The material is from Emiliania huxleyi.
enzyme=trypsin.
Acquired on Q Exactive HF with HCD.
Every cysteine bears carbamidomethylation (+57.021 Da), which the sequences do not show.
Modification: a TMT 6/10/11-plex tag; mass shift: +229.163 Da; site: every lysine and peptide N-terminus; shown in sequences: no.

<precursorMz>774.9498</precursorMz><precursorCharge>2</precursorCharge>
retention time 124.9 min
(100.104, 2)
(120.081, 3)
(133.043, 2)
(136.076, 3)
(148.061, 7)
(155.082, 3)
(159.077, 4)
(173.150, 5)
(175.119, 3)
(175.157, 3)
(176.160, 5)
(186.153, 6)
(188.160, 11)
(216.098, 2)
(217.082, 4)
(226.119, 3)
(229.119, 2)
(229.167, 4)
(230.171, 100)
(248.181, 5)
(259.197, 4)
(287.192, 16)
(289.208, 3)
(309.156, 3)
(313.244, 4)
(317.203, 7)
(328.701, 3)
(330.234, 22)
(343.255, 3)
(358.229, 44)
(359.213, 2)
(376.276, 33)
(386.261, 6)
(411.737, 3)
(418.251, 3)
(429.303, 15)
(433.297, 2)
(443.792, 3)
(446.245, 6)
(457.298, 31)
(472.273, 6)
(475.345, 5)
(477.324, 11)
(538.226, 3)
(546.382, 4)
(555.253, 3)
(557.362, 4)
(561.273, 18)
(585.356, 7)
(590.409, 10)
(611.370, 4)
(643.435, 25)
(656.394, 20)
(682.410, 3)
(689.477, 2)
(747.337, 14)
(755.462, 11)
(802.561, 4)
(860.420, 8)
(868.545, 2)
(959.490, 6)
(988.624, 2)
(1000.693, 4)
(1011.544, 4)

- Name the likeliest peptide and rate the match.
  - SEDADLVLTK: near certain, 99%

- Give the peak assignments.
  m/z 376.276: y_1
m/z 477.324: y_2
m/z 590.409: y_3
m/z 689.477: y_4
m/z 802.561: y_5
m/z 988.624: y_7
m/z 317.203: b_1
m/z 446.245: b_2
m/z 561.273: b_3
m/z 747.337: b_5
m/z 860.420: b_6
m/z 959.490: b_7
m/z 289.208: a_1
m/z 418.251: a_2
m/z 230.171: tag ion